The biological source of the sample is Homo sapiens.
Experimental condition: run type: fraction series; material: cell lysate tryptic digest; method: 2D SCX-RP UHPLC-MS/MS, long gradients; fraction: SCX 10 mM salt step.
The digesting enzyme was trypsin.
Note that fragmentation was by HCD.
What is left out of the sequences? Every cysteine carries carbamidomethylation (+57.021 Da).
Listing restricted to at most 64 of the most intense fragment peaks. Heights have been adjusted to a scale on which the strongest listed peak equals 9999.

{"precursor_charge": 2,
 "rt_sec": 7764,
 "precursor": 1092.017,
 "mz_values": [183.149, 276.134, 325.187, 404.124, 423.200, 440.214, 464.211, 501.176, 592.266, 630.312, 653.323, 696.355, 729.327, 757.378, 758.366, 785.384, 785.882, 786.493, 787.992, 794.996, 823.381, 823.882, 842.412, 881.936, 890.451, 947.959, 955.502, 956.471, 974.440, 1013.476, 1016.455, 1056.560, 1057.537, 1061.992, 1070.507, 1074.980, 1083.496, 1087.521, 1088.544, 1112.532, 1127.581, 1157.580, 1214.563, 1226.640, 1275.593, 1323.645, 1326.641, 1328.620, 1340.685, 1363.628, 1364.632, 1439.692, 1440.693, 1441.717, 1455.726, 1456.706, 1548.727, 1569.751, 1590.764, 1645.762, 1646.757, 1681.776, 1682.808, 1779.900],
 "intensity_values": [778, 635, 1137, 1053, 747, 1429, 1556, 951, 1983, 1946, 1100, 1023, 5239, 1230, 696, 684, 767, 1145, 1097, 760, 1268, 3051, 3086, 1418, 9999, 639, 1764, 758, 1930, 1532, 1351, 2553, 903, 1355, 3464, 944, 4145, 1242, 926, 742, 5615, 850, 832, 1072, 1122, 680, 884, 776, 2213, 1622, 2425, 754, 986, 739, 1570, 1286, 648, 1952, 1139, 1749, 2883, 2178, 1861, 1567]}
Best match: (carb)-NMDPLNDNVATLLHQSSDR
How sure: near certain
Elemental formula: C88H143N29O34S
Calculated mass: 2182.0073 Da
Matched intensity: 52%
Bonds covered: 15 of 18
Protein's organism: Homo sapiens
Neutral mass: 2182.019 Da
Peaks accounted for: 325.187 int PLN, 404.124 b3, 440.214 int DPLN, 464.211 y4, 501.176 b4, 592.266 y5, 653.323 int PLNDNV, 729.327 y6, 785.384 y14^2, 785.882 y14^2 isotope, 842.412 y7, 881.936 y16-NH3^2, 890.451 y16^2, 947.959 y17^2, 955.502 y8, 1013.476 y18^2, 1056.560 y9, 1083.496 p-NH3^2, 1127.581 y10, 1226.640 y11, 1323.645 y12-NH3, 1340.685 y12, 1455.726 y13, 1569.751 y14, 1779.900 y16